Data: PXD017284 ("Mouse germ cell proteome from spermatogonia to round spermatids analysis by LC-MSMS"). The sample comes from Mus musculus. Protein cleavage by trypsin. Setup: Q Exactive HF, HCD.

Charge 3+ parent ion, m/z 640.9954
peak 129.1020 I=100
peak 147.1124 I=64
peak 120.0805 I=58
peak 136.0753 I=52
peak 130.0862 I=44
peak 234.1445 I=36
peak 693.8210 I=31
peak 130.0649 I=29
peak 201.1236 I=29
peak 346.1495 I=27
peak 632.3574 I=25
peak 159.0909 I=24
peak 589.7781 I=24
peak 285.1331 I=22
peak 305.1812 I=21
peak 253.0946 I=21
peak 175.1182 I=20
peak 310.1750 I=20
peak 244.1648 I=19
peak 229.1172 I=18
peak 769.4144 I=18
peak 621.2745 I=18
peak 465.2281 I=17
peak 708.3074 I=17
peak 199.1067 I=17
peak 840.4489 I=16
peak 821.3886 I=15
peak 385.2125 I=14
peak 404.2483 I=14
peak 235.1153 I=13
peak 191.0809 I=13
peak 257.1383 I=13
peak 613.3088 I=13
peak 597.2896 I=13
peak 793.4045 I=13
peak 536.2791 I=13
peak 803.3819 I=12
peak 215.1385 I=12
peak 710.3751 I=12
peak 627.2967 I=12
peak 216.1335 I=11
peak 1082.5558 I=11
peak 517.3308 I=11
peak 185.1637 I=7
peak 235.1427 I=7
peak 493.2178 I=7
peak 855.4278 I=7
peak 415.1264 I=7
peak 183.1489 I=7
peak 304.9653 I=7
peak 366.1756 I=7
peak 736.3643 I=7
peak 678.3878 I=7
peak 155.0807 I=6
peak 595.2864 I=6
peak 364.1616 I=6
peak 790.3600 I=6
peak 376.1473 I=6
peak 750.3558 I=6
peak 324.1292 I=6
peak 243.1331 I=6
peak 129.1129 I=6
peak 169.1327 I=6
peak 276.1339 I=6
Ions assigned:
y1 147.1124
y2 234.1445
y3 305.1812
y4 404.2483
y5 517.3308
y6 632.3574
y7 769.4144
y7^2+ 385.2125
y8 840.4489
b3 364.1616
y1-H2O 129.1020
y1-NH3 130.0862
y2-H2O 216.1335
b3-H2O 346.1495
b4-H2O 493.2178
b5-H2O 621.2745
b6-H2O 708.3074
b7-H2O 821.3886
b12-H2O^2+ 693.8210
b13-H2O^2+ 750.3558
a2 199.1067
SL internal 201.1236
LE-CO internal 215.1385
DI internal 229.1172
LE internal 243.1331
HF-CO internal 257.1383
FQ internal 276.1339
HF internal 285.1331
AHD internal 324.1292
HDI internal 366.1756
imm. F 120.0805
What it could be:
- EPHFQSLLEAHDIVASK 99%
Modifications: none; Calculated mass: 1919.9741 Da; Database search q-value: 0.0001; Organism: Mus musculus; Observed mass: 1919.964 Da; Residues the ladder does not order: E1-H3, F4-E9